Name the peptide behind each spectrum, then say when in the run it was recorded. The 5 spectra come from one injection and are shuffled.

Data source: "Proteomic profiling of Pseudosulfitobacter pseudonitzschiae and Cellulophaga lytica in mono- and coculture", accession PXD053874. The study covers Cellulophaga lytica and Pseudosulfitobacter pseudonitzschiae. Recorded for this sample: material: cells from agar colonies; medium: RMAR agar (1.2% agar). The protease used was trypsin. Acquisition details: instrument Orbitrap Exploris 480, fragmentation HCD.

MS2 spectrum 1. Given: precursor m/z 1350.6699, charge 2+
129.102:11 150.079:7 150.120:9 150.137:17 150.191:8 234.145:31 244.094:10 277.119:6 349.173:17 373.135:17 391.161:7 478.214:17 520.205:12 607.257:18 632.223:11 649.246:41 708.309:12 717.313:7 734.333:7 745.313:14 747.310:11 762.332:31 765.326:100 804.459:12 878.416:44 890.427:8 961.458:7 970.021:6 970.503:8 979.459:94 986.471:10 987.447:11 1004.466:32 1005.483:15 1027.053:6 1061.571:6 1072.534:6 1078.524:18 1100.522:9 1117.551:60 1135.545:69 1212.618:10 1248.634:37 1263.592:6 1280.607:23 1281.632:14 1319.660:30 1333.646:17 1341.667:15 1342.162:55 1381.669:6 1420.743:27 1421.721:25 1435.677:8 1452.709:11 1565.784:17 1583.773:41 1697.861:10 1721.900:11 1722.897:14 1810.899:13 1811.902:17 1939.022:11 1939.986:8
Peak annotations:
* 234.15 = y2 +SK
* 349.17 = y3 +D
* 478.21 = y4 +E
* 607.26 = y5 +E
* 708.31 = y6 +T
* 765.33 = y7 +G
* 878.42 = y8 +I
* 979.46 = y9 +T
* 1078.52 = y10 +V
* 1135.55 = y11 +G
* 1248.63 = y12 +L
* 1319.66 = y13 +A
* 1420.74 = y14 +T
* 1583.77 = y15 +Y
* 1810.90 = y17 +NI
* 1939.02 = y18 +K
* 970.02 = y18++
* 1212.62 = y22++
* 277.12 = b2 +FE
* 391.16 = b3 +N
* 520.21 = b4 +E
* 649.25 = b5 +E
* 762.33 = b6 +I
* 890.43 = b7 +K
* 1004.47 = b8 +N
* 1117.55 = b9 +I
* 1280.61 = b10 +Y
* 1381.67 = b11 +T
* 1452.71 = b12 +A
* 1565.78 = b13 +L
* 1721.90 = b15 +GV
* 129.10 = y1-H2O
* 747.31 = y7-H2O
* 961.46 = y9-H2O
* 632.22 = b5-NH3
* 745.31 = b6-NH3
* 986.47 = b8-H2O
* 987.45 = b8-NH3
* 1100.52 = b9-NH3
* 1263.59 = b10-NH3
* 1435.68 = b12-NH3
* 734.33 = a6
* 1341.67 = precursor-H2O++
* 1342.16 = precursor-NH3++
* 244.09 = internal EN
* 373.14 = internal ENE
* 1722.90 = b15 13C
* 1811.90 = y17 13C
Call: FENEEIKNIYTALGVTIGTEEDSK
Reliability: firm
RT: 44.0 min

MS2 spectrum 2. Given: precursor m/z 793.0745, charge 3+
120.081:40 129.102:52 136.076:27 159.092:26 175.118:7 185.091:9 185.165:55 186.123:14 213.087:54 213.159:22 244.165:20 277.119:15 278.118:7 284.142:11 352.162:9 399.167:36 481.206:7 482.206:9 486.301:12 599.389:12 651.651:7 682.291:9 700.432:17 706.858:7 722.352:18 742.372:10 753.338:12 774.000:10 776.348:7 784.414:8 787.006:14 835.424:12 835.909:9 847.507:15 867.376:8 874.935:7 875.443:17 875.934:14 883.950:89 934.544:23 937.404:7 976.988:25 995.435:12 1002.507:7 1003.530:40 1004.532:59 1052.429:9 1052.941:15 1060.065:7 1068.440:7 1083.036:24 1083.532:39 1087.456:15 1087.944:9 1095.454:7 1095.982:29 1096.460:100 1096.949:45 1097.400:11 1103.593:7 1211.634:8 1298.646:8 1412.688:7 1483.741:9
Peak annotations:
* 244.17 = y2 +PK
* 486.30 = y4 +NK
* 599.39 = y5 +I
* 700.43 = y6 +T
* 847.51 = y7 +F
* 934.54 = y8 +S
* 1211.63 = y10 +NY
* 706.86 = y12++ +NS
* 1483.74 = y13 +A
* 742.37 = y13++
* 835.42 = y14++ +W
* 883.95 = y15++ +P
* 976.99 = y16++ +W
* 1083.04 = y18++ +PD
* 722.35 = y18+++
* 213.16 = b2 +VL
* 129.10 = y1-H2O
* 874.94 = y15-H2O++
* 875.44 = y15-NH3++
* 185.17 = a2
* 399.17 = internal PDW
* 753.34 = internal PDWPWA
* 120.08 = F immonium
* 136.08 = Y immonium
* 159.09 = W immonium
* 1083.53 = y18++ 13C
Call: VLPDWPWANSNYSFTINKPK
Reliability: firm
RT: 40.7 min

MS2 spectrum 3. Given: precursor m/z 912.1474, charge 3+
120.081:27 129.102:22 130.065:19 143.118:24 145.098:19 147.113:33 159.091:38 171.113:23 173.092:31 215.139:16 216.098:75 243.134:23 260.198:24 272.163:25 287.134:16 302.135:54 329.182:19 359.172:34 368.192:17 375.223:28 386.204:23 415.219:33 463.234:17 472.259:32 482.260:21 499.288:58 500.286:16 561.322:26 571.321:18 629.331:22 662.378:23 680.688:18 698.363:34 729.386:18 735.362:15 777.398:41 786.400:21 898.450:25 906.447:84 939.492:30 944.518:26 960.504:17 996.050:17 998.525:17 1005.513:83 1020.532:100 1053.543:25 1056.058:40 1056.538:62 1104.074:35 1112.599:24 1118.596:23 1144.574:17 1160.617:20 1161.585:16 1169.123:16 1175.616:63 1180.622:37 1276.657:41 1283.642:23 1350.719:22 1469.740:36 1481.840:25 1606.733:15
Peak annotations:
* 147.11 = y1 +K
* 260.20 = y2 +I
* 375.22 = y3 +D
* 561.32 = y5 +SV
* 662.38 = y6 +T
* 777.40 = y7 +D
* 906.45 = y8 +E
* 1005.51 = y9 +V
* 1118.60 = y10 +L
* 1175.62 = y11 +G
* 1276.66 = y12 +T
* 171.11 = b2 +AV
* 272.16 = b3 +T
* 386.20 = b4 +N
* 499.29 = b5 +I
* 944.52 = b9
* 129.10 = y1-H2O
* 368.19 = b4-H2O
* 482.26 = b5-NH3
* 629.33 = b6-NH3
* 998.53 = b10-NH3
* 143.12 = a2
* 302.14 = internal SVD
* 329.18 = internal TNI
* 415.22 = internal SVDI
* 120.08 = F immonium
Call: AVTNIFINAAIDNTTGLVEDTSVDIK
Reliability: firm
RT: 52.5 min

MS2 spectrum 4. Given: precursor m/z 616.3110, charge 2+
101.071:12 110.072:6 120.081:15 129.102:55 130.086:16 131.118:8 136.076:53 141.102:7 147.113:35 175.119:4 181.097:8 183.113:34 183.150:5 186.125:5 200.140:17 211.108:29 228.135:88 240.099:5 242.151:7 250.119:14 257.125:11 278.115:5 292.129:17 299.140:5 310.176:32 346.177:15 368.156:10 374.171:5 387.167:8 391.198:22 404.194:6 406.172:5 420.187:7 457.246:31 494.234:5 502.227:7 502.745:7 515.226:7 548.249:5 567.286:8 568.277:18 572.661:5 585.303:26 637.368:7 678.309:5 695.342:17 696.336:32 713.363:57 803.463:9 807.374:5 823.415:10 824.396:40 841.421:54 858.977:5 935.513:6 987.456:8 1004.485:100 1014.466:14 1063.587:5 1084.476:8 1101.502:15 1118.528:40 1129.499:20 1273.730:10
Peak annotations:
* 147.11 = y1 +K
* 310.18 = y2 +Y
* 457.25 = y3 +F
* 585.30 = y4 +Q
* 713.36 = y5 +Q
* 841.42 = y6 +Q
* 1004.49 = y7 +Y
* 502.75 = y7++
* 1118.53 = y8 +N
* 228.14 = b2 +LN
* 391.20 = b3 +Y
* 129.10 = y1-H2O
* 130.09 = y1-NH3
* 568.28 = y4-NH3
* 696.34 = y5-NH3
* 824.40 = y6-NH3
* 987.46 = y7-NH3
* 494.23 = y7-NH3++
* 1101.50 = y8-NH3
* 211.11 = b2-NH3
* 374.17 = b3-NH3
* 502.23 = b4-NH3
* 200.14 = a2
* 250.12 = internal NY-CO
* 257.13 = internal QQ
* 278.12 = internal NY
* 292.13 = internal YQ
* 404.19 = internal QQF
* 406.17 = internal NYQ
* 420.19 = internal YQQ
* 548.25 = internal YQQQ
* 101.07 = Q immonium
* 120.08 = F immonium
* 136.08 = Y immonium
Call: LNYQQQFYK
Reliability: firm
RT: 23.7 min

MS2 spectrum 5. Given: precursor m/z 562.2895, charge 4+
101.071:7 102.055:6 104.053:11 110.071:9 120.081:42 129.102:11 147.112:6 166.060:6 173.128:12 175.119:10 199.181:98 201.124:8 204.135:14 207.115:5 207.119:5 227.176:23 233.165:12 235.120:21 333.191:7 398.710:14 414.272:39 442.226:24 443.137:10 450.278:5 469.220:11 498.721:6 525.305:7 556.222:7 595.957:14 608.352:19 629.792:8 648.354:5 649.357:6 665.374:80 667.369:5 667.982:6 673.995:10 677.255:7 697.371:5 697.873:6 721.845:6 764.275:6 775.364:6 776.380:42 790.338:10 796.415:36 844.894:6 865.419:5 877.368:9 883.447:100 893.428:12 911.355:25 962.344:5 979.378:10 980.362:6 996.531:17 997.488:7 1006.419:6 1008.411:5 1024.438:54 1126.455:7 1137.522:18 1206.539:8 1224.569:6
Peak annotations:
* 175.12 = y1 +R
* 450.28 = y3 +FK
* 608.35 = y5 +GT
* 665.37 = y6 +G
* 333.19 = y6++
* 796.42 = y7 +M
* 398.71 = y7++
* 883.45 = y8 +S
* 442.23 = y8++
* 996.53 = y9 +I
* 776.38 = y14++
* 893.43 = y16++ +PH
* 595.96 = y16+++
* 674.00 = y18+++ +FS
* 227.18 = b2 +LI
* 1137.52 = b10
* 199.18 = a2
* 173.13 = internal IS-CO
* 201.12 = internal IS
* 235.12 = internal PH
* 469.22 = internal FSPH
* 556.22 = internal PDDDI
* 677.26 = internal PHPDDD
* 104.05 = M immonium
* 110.07 = H immonium
* 120.08 = F immonium
Call: LIFSPHPDDDIISMGGTFKR
Reliability: firm
RT: 33.4 min